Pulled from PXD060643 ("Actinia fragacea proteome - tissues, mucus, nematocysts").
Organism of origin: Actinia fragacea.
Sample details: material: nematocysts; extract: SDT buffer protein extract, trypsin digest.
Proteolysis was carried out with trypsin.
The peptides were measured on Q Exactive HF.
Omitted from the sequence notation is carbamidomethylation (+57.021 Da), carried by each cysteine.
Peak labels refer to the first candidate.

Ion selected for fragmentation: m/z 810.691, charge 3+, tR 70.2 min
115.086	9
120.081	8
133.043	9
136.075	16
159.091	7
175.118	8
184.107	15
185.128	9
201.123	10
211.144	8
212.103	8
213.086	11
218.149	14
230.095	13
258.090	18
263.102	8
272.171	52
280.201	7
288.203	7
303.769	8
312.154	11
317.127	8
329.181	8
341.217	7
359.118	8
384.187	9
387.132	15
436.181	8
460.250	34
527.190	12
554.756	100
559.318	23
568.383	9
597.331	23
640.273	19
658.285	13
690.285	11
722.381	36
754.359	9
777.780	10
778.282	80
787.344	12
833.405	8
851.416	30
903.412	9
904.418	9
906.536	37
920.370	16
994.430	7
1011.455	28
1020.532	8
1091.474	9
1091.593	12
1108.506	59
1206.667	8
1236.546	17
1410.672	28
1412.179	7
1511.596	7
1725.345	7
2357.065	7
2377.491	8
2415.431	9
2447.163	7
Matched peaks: 218.149 [y2 +AK], 460.250 [y4 +NQ], 559.318 [y5 +V], 722.381 [y6 +Y], 851.416 [y7 +E], 1011.455 [y8 +C], 1108.506 [y9 +P], 554.756 [y9(2+)], 658.285 [b6], 920.370 [b8 +FD], 201.123 [y2-17], 329.181 [y3-17], 833.405 [y7-18], 994.430 [y8-17], 1091.474 [y9-17], 213.086 [b2-18], 527.190 [b5-18], 640.273 [b6-18], 787.344 [b7-18], 230.095 [PC-28 internal], 258.090 [PC internal], 263.102 [FD internal], 387.132 [PCE internal], 120.081 [imm(F)], 133.043 [imm(C(cam))], 136.075 [imm(Y)]
Suggested sequence: ETGPCLFDLSSDPCEYVNQAK - 90%
PTMs: only the fixed ones
Theoretical neutral mass: 2429.0515 Da
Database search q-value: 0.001
From protein: Arylsulfatase I-like (LOC116287081, A0A6P8H1M5)